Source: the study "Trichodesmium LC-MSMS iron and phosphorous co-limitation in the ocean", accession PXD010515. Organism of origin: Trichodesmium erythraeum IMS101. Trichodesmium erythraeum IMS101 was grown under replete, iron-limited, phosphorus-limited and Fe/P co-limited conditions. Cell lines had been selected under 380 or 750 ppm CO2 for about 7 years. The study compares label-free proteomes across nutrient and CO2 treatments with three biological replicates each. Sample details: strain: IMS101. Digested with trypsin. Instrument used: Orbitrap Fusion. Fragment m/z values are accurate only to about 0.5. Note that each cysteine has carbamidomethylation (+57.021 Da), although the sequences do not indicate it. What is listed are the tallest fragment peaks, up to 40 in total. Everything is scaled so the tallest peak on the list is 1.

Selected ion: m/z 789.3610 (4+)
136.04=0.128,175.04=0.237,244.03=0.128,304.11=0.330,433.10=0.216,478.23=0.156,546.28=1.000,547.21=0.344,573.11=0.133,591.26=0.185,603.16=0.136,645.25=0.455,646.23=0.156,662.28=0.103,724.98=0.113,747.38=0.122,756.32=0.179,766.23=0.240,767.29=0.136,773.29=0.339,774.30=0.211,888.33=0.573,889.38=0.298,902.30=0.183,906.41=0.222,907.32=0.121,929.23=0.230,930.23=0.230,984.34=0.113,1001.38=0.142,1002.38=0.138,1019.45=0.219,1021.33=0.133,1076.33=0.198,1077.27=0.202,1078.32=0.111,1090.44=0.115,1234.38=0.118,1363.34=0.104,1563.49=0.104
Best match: DTDRDYYM[+15.9949]SAEEAKEYGLIDQVIEER
Certainty: confident
Lower-ranked matches: none in contention
Elemental formula: C134H204N34O52S; Explained intensity: 74%; Bonds covered: 16 of 25; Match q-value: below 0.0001; From protein: ATP-dependent Clp protease proteolytic subunit (clpP, Q116I0); Taxon: Trichodesmium erythraeum
Ions assigned:
175.04 → y1+
304.11 → y2+
433.10 → y3+
546.28 → y4+
645.25 → y5+
773.29 → y6+
888.33 → y7+
1001.38 → y8+
603.16 → b5+
766.23 → b6+
929.23 → b7+
1076.33 → b8+
1234.38 → b10+
1363.34 → b11+
1563.49 → b13+
1021.33 → b17++
1077.27 → b18++
756.32 → y6-NH3+ or b19+++
984.34 → y8-NH3+ or b16-NH3++
136.04 → imm. Y
547.21 → y4+ M+1
646.23 → y5+ M+1
767.29 → b6+ M+1
774.30 → y6+ M+1
889.38 → y7+ M+1